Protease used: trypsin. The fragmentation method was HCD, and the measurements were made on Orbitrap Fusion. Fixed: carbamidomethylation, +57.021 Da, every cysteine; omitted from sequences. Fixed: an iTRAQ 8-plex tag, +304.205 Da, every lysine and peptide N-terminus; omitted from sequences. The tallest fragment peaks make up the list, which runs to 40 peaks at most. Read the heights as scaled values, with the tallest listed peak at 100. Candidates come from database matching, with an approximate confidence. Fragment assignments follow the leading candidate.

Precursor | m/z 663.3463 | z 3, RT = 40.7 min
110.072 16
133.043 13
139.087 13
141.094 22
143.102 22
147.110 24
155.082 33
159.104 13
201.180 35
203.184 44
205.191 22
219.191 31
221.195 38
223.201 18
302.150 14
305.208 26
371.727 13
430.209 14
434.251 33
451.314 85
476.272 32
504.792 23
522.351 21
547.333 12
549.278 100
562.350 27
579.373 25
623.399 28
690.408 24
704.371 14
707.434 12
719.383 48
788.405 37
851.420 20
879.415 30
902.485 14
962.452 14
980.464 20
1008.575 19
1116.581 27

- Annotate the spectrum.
  451.314 (y(1) +K), 579.373 (y(2) +Q), 707.434 (y(3) +Q), 1008.575 (y(6) +PGF), 504.792 (y(6)^2), 434.251 (b(1) +E), 549.278 (b(2) +D), 719.383 (b(4) +LG), 879.415 (b(5) +C), 980.464 (b(6) +T), 562.350 (y(2)-NH3), 690.408 (y(3)-NH3), 962.452 (b(6)-H2O), 851.420 (a(5)), 155.082 (int(PG)), 302.150 (int(PGF)), 430.209 (int(PGFQ)), 133.043 (immonium C(cam))

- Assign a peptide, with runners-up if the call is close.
  EDLGCTPGFQQK
Confidence in the match: very strong
Other contenders: n/a

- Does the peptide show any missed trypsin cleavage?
  No missed sites.

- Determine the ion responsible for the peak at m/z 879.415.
  m/z 879.415 corresponds to b(5), i.e. the first 5 residues (EDLGC), charge 1+.